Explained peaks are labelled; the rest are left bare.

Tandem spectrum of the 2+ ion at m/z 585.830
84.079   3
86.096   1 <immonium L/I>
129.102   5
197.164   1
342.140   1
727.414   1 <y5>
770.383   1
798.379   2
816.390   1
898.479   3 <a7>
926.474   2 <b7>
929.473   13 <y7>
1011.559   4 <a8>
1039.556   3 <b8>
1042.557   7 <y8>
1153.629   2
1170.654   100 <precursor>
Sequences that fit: {"KISDRYYLL": "very strong, 99%"}
Modifications: none | Chemical formula: C55H87N13O15 | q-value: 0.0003 | Neutral mass: 1169.645 Da | Residues the ladder does not order: S3-D4, R5-Y7

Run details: The sample is from Homo sapiens. Recorded for this sample: run type: fraction series; strain: SK-N-MC expressing HLA-A*02:01; material: cells; health: Ewing sarcoma; treatment: untreated; extract: HLA class I peptides (bb7.2 immunoprecipitation); fraction: 5. Peptides analyzed as is, no protease digest. Spectrometer: Orbitrap Fusion.